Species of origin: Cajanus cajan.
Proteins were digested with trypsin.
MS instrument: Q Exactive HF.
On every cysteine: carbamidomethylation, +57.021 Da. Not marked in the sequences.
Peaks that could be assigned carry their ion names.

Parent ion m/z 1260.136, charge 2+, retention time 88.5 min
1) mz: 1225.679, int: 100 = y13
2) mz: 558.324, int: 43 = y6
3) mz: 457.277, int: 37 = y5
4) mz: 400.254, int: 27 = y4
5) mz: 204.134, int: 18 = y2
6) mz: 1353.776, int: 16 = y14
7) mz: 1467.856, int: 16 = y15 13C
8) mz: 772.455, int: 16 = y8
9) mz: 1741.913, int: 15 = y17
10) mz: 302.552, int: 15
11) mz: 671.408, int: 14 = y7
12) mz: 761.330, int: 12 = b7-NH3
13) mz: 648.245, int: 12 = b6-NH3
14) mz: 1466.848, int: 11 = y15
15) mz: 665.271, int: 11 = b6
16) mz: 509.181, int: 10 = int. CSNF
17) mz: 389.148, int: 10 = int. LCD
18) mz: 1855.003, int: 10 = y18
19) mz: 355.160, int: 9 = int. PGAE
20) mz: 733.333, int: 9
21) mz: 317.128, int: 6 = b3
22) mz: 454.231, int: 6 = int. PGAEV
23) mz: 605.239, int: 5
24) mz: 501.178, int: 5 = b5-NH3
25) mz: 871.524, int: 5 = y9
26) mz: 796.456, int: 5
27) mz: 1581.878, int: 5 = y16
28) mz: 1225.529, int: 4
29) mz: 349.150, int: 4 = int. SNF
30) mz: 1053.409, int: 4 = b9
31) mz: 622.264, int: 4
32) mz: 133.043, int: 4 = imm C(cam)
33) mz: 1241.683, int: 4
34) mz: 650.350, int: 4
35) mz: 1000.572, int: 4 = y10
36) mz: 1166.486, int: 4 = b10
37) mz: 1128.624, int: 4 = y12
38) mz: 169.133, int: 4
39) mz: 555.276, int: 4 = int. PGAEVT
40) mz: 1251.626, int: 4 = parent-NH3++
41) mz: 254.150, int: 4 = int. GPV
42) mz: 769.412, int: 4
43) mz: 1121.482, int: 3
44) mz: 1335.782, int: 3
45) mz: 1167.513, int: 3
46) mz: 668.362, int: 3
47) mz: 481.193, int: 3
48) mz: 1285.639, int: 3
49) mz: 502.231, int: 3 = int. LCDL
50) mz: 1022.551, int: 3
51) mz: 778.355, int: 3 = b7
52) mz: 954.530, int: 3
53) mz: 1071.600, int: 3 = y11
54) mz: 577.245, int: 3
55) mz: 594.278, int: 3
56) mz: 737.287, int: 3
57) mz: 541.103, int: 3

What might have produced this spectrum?
GVCSNFLCDLKPGAEVTITGPVGK
Confidence: confident

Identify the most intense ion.
The peak at m/z 1225.679 belongs to y13, i.e. the last 13 residues (PGAEVTITGPVGK), charge 1+.

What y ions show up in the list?
y2, y4, y5, y6, y7, y8, y9, y10, y11, y12, y13, y14, y15, y16, y17 and y18.

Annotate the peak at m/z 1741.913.
Peak m/z 1741.913 -> y17: the last 17 residues (CDLKPGAEVTITGPVGK), charge 1+.

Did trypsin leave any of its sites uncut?
The peptide contains none.